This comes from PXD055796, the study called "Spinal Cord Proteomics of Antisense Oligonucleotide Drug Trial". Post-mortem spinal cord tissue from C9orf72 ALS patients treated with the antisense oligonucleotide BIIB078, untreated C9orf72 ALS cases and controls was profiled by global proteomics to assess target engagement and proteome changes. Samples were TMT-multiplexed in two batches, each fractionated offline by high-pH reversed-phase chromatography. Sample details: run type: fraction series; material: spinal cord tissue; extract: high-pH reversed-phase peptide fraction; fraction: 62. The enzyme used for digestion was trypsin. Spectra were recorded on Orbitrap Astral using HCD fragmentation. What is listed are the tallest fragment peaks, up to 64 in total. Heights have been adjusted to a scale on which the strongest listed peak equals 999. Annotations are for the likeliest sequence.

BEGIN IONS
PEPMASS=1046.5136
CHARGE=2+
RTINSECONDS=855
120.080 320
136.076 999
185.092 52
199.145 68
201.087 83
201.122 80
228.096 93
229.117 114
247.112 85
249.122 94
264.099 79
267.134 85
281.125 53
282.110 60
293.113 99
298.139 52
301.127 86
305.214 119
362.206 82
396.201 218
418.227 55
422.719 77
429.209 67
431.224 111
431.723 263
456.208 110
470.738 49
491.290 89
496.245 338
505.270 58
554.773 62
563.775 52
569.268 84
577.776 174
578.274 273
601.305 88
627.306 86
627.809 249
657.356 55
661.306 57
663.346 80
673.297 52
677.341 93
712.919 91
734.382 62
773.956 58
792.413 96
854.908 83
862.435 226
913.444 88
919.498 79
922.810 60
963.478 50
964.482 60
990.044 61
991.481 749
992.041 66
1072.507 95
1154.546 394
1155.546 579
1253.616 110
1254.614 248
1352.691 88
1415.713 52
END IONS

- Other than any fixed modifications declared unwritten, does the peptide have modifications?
  Yes; a TMTpro tag on the N-terminus.

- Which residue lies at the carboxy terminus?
  Threonine, i.e. T.

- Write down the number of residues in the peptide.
  Residues: 17.

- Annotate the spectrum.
  - 136.08: imm. Y
- 991.48: b7
- 1154.55: b8
- 120.08: imm. F
- 862.44: b6
- 305.21: tag ion
- 1253.62: b9
- 249.12: y2-H2O
- 491.29: b1
- 1352.69: b10
- 267.13: y2
- 362.21: internal-YVV
- 663.35: b3
- 734.38: b4

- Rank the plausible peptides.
  (tmtpro)-WGDAGAEYVVESTGVFT (prob. 0.99)

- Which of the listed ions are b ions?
  b1, b3, b4, b6, b7, b8, b9 and b10.